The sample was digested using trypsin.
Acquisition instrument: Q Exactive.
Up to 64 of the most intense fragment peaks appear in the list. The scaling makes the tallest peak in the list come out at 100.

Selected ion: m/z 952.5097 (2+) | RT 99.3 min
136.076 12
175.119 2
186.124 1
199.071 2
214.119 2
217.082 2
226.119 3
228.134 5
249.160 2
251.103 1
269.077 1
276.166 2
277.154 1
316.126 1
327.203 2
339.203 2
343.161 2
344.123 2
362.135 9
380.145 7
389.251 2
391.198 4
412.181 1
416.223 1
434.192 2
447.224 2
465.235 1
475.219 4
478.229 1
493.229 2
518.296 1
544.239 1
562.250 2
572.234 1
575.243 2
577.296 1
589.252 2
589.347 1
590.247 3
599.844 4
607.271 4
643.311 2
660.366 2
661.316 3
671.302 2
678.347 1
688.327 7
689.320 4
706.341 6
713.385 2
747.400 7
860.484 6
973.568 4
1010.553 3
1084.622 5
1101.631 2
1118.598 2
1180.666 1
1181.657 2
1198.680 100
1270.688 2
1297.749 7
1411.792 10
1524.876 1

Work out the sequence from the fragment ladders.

Precursor (2+) at m/z 952.5097: neutral mass 1903.005 Da.

Here is the y series, read from the C-terminus and starting from water plus a proton (19.018):
y1 175.119: +156.101 = R
y2 276.166: +101.047 = T
y3 389.251: +113.085 = L/I
y4 518.296: +129.045 = E
y6 660.366: +142.070 = a mass that would fit A + A
y7 747.400: +87.034 = S
y8 860.484: +113.084 = L/I
y9 973.568: +113.084 = L/I
y10 1101.631: +128.063 = Q
y11 1198.680: +97.049 = P
y12 1297.749: +99.069 = V
y13 1411.792: +114.043 = N
y14 1524.876: +113.084 = L/I
The gap from the last y ion to the whole peptide (MH+) is 379.14, which corresponds to a stretch that the mass alone does not identify

Take a proton (1.007) as the start and read the b series from the N-terminus:
b2 217.082: +216.075 = a gap that may be D + T, or E + S (this step gives no order)
b3 380.145: +163.063 = Y
b4 493.229: +113.084 = L/I
b5 607.271: +114.042 = N
b6 706.341: +99.070 = V

Combined: <216.075>YLNVPQLLS<142.070>ELTR. These steps give only the mass of each gap. I and L are not distinguished.

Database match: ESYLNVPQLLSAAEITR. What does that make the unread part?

ES accounts for the 216.075 gap (calc. 216.075).
AA accounts for the 142.070 gap (calc. 142.074).
Total: 1903.005 Da calculated, 1903.005 Da from the precursor.

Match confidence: 99%
Ion assignments: y11 = 1198.680, Imm-Y = 136.076, y13 = 1411.792, b3-H2O = 362.135, y7 = 747.400, y12 = 1297.749, b3 = 380.145, b6-H2O = 688.327, y8 = 860.484, b6 = 706.341, internal LN = 228.134, internal YLN = 391.198, y11++ = 599.844, b4-H2O = 475.219, b5 = 607.271, y9 = 973.568, b6-NH3 = 689.320, internal PQ = 226.119, b5-NH3 = 590.247, y6 = 660.366, y10 = 1101.631, y3 = 389.251, internal NV = 214.119, b2-H2O = 199.071, b4 = 493.229, internal PQL = 339.203, y1 = 175.119, y11-NH3 = 1181.657, b2 = 217.082, y2 = 276.166, internal LNV = 327.203, internal YL-CO = 249.160, internal NV-CO = 186.124, y14 = 1524.876, internal YL = 277.154, internal SY = 251.103, internal SYLN = 478.229, y4 = 518.296, y11-H2O = 1180.666, a4 = 465.235, a6 = 678.347